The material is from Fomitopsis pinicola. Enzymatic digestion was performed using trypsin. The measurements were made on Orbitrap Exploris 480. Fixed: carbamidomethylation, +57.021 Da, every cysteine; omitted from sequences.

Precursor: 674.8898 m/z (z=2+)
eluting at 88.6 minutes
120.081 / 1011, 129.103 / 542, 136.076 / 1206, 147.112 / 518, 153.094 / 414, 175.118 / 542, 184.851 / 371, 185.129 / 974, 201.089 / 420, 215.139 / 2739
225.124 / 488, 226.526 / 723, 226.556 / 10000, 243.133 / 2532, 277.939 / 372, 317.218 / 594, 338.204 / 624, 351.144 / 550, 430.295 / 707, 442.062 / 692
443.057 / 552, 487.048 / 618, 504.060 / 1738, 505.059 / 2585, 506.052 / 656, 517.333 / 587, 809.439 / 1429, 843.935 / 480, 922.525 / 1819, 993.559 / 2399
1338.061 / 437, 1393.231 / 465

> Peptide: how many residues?
Number of residues: 12.

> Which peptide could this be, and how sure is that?
ELIALYESIGIK (0.99)

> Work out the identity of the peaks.
m/z 147.112: y1
m/z 317.218: y3
m/z 517.333: y5
m/z 809.439: y7
m/z 922.525: y8
m/z 993.559: y9
m/z 243.133: b2
m/z 129.103: y1-H2O
m/z 225.124: b2-H2O
m/z 338.204: b3-H2O
m/z 215.139: a2
m/z 136.076: Y immonium

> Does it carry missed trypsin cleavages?
No site was missed.